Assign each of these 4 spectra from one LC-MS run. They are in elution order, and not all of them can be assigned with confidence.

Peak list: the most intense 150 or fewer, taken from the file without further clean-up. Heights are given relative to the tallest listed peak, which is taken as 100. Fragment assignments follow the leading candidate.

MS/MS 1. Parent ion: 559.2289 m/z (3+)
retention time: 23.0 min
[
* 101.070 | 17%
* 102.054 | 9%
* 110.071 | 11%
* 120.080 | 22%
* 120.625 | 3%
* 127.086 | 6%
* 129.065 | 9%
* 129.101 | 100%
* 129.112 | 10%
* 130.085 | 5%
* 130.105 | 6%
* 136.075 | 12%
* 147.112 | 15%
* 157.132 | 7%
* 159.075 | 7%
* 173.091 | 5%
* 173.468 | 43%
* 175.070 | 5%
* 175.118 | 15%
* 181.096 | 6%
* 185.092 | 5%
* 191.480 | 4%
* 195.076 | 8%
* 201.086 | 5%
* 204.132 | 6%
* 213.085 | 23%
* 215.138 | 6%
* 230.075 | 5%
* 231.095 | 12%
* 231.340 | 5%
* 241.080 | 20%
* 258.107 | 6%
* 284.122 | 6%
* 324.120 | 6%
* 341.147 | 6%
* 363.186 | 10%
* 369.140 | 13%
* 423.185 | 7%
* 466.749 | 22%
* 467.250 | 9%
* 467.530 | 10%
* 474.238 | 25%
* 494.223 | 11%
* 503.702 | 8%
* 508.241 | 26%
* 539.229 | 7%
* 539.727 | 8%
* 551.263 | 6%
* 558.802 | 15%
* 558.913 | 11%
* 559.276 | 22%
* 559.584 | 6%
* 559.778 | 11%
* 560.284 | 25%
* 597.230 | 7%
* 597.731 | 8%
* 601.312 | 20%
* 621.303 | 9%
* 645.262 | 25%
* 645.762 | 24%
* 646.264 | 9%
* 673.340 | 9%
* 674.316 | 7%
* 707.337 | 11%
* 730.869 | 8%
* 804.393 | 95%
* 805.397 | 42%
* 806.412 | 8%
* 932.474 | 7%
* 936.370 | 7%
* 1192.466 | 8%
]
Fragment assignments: 147.11 y1 | 363.19 y3 | 494.22 y4 | 503.70 y9++ | 539.23 y10++ | 1192.47 y11 | 645.26 y12++ | 129.10 y1-H2O | 130.09 y1-NH3 | 173.09 y3-H2O++ | 241.08 b2-H2O | 369.14 b3-H2O | 102.05 a1 | 231.10 a2 | 101.07 imm. Q | 110.07 imm. H | 130.11 y1-H2O 13C | 539.73 y10++ 13C | 645.76 y12++ 13C | 646.26 y12++ 13C2
Best match: EEQPDAGGC[Carbamidomethyl]THMSEK (confidence 0.98)
Mods: carbamidomethylation on C9
Error: +2.1 ppm
Order not shown by the fragments: E1-Q3, G7-H11, S13-E14

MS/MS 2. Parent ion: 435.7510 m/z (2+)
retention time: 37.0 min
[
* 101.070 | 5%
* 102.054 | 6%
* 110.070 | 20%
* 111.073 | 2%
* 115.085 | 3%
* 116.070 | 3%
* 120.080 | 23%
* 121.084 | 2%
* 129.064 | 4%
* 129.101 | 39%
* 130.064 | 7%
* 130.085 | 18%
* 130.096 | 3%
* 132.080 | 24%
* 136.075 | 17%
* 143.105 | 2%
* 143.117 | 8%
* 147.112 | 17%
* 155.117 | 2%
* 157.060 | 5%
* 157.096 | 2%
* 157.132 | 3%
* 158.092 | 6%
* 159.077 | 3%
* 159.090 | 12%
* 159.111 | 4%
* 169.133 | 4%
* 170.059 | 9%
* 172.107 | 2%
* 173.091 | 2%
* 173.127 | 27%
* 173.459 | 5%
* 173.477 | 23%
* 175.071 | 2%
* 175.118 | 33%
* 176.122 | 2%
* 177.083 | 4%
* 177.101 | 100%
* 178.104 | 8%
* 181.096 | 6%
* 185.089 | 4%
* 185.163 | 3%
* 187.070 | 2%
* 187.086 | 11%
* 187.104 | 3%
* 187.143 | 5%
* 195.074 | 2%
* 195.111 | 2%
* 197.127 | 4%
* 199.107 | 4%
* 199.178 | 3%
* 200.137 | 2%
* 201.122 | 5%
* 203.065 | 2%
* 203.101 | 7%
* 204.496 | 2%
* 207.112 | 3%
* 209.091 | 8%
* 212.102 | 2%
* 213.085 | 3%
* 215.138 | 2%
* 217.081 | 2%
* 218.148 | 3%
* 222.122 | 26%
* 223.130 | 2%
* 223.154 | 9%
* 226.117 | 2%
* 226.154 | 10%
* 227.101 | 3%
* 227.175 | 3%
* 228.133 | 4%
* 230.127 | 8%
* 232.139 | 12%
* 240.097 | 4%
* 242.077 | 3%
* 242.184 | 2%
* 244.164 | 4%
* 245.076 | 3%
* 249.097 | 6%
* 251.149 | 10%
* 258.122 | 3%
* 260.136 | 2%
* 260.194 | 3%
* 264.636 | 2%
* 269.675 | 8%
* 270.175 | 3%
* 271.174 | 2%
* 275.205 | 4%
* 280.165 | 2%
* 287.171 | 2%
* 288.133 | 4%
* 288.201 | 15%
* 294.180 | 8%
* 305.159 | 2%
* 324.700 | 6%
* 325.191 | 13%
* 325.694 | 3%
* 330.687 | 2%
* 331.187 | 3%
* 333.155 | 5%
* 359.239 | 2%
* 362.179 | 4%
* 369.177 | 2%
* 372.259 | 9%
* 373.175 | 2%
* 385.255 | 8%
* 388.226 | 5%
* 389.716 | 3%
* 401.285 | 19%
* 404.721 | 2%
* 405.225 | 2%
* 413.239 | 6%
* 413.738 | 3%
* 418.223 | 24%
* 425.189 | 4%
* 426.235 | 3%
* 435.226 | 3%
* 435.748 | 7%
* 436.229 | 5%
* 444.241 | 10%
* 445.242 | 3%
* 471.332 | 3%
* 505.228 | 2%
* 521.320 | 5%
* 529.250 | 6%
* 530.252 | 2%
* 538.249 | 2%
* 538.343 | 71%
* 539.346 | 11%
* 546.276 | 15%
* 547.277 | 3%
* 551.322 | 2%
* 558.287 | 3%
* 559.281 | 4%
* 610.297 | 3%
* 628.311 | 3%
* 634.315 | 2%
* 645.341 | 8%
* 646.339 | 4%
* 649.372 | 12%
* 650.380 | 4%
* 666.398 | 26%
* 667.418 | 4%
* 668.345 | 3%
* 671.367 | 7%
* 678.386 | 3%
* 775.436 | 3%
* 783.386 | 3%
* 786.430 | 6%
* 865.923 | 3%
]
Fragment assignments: none made
Best match: none found

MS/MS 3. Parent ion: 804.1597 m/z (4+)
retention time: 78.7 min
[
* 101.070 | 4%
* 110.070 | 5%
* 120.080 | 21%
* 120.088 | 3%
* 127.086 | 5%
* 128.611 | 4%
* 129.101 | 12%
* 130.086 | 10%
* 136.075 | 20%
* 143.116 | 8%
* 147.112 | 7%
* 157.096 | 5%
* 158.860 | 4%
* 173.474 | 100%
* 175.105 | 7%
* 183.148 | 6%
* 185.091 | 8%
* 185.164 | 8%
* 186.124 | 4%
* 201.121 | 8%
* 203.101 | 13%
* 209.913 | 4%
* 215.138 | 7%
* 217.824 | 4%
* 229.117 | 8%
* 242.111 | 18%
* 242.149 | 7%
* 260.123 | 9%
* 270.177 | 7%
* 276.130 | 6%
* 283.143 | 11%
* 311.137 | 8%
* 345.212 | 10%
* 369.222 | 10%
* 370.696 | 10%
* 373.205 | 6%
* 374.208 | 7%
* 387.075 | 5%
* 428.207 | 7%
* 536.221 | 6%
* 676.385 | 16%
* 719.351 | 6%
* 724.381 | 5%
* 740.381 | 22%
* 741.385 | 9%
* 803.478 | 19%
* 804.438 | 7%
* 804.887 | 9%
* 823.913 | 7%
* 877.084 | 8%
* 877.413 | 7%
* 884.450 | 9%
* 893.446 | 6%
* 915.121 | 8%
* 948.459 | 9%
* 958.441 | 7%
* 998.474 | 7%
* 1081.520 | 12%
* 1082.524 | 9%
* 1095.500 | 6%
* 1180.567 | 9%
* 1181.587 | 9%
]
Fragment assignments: none made
Best match: unassigned

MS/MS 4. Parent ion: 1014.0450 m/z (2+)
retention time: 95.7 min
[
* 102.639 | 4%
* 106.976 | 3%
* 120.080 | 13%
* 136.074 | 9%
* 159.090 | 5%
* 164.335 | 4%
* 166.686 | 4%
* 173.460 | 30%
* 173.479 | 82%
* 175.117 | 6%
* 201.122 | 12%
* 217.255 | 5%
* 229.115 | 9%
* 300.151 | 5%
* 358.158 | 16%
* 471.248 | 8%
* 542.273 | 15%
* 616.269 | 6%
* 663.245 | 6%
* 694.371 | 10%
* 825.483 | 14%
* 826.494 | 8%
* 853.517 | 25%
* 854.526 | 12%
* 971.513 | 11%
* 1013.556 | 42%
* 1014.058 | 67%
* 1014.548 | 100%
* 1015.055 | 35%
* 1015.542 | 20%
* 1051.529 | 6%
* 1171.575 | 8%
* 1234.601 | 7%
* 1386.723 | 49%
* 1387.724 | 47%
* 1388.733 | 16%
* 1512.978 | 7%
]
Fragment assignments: 175.12 y1 | 853.52 y7 | 1386.72 y12 | 229.12 b2 | 358.16 b3 | 471.25 b4 | 542.27 b5 | 201.12 a2 | 136.07 imm. Y | 854.53 y7 13C | 1387.72 y12 13C | 1388.73 y12 13C2
Best match: DLELAVPGTYDPNQLIIR (confidence 0.90)
Mods: none
Error: +1.0 ppm
Order not shown by the fragments: D1-L2, P7-D11, P12-I17

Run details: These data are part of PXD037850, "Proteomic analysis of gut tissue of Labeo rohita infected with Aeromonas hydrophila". The origin of the sample is Labeo rohita. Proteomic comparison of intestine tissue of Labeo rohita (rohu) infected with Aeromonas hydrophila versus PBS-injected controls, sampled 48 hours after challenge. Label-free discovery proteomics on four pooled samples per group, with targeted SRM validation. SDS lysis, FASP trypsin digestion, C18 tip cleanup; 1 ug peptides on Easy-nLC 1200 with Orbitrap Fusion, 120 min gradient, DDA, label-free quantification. Sample conditions: material: intestine tissue; treatment: vehicle (PBS injection); time: 48 hours post infection. Peptides were produced with trypsin as the protease. Run on Orbitrap Fusion, fragmented with HCD.